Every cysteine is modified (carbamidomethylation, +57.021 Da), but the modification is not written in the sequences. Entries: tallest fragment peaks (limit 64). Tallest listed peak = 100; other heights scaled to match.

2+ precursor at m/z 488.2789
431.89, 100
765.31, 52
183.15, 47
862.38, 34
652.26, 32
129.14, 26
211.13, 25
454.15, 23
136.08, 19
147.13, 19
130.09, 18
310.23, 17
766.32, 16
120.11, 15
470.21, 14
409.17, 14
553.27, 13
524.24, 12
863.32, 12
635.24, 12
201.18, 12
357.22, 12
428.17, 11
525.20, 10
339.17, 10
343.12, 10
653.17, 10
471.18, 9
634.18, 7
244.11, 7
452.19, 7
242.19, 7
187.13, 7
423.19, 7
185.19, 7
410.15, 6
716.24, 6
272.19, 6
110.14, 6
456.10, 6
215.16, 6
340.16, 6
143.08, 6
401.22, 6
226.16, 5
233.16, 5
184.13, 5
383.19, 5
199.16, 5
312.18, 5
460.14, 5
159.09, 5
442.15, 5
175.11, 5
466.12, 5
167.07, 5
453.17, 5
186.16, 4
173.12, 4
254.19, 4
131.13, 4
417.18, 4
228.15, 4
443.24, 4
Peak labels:
- y1-H2O, 129.14
- imm(Y), 136.08
- y1, 147.13
- a2, 183.15
- b2, 211.13
- y2, 310.23
- y6^2, 383.19
- y3, 423.19
- y7^2, 431.89
- b5, 553.27
- y5-NH3, 635.24
- y5, 652.26
- y5 iso1, 653.17
- y6, 765.31
- y6 iso1, 766.32
- y7, 862.38
- y7 iso1, 863.32
Hits:
1. IPINN[Deamidated]LYK 65%
2. IPIN[Deamidated]NLYK 35%

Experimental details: Sampled organism(s): Plasmodium berghei anka. Sample details: strain: ANKA; extract: anti-HA co-immunoprecipitation. Fragment masses are of low resolution, good to about 0.5 m/z.